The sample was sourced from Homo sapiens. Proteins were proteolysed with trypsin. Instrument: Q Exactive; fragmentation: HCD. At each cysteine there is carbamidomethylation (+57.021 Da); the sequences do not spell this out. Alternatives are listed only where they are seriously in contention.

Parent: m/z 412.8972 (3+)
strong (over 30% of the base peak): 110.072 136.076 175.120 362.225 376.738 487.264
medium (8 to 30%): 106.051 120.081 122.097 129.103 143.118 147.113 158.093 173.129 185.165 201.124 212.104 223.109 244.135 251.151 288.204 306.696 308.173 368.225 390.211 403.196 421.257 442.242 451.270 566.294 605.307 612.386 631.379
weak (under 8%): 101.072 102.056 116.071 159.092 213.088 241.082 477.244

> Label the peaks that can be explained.
175.120 -> y1; 390.211 -> y3; 487.264 -> y4; 244.135 -> y4(2+); 477.244 -> y8(2+); 421.257 -> b4; 158.093 -> y1-NH3; 143.118 -> a2; 308.173 -> int(GLH); 101.072 -> immonium Q; 110.072 -> immonium H

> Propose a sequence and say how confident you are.
LGLHLTDPSQR 99%

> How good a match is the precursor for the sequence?
With a calculated m/z of 412.8947, the error comes to +6.1 ppm.

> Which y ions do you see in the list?
y1, y3, y4 and y8.